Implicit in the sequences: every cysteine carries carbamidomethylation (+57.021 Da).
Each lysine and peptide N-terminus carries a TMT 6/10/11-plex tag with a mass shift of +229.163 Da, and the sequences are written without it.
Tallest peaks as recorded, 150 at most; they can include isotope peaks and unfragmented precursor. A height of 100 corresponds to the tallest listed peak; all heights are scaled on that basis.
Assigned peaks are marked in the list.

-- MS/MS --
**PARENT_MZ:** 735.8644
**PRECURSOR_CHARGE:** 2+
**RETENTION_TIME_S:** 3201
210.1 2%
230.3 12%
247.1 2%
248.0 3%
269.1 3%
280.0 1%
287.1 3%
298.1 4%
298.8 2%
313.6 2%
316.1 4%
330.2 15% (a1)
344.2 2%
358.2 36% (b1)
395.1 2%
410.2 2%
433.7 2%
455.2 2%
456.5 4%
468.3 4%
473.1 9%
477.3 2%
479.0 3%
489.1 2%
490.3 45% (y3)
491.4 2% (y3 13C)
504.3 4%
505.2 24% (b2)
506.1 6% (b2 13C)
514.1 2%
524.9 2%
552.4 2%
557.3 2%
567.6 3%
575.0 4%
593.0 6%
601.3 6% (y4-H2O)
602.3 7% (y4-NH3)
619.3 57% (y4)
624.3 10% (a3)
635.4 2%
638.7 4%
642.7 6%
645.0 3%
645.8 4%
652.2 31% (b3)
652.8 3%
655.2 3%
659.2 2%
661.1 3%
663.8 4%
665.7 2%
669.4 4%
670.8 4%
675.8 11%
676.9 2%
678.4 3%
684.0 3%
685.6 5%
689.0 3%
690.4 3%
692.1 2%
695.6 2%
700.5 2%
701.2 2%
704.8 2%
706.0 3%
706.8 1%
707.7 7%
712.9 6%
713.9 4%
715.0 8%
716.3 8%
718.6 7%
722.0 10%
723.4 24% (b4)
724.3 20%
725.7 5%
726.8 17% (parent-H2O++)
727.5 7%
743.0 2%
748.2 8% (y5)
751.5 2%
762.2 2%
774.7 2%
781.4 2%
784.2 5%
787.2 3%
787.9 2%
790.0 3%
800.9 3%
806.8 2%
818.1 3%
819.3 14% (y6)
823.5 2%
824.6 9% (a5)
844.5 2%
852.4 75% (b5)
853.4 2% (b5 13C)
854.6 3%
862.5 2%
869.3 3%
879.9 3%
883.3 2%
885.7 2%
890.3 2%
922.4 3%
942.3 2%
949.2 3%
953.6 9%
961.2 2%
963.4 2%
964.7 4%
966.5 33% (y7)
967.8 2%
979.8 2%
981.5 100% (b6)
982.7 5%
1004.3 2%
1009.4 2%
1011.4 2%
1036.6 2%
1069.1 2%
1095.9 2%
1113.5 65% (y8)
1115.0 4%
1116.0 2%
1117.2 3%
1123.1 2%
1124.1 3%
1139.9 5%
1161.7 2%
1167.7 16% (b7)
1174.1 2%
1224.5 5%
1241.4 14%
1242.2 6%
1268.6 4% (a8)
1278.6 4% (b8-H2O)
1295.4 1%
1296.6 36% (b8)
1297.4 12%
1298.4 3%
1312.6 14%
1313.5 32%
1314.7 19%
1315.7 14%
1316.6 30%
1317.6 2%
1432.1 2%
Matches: {"QFFAEEWER": "99%"}
PTMs: only the fixed ones
Chemical formula: C66[13C]4H96N15[15N]O19
Monoisotopic mass: 1469.7142 Da
Precursor error: +0.0 ppm
Bond coverage: 8 of 8
Protein: Trafficking protein, kinesin binding 2 (Trak2, Q6P9N8)
Position in protein: 499-507
Species: Mus musculus
Order taken from the database: none

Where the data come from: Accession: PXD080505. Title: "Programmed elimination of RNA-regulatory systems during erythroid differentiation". Organisms in this study: Homo sapiens and Mus musculus. The sample: material: sorted blood reticulocytes; method: TMT multiplexed, SPS-MS3 with FAIMS; fraction: BPRP fraction 03. Proteins were subjected to digestion with trypsin. Precursors were fragmented using CID. Expect fragment mass errors of up to 0.5 m/z.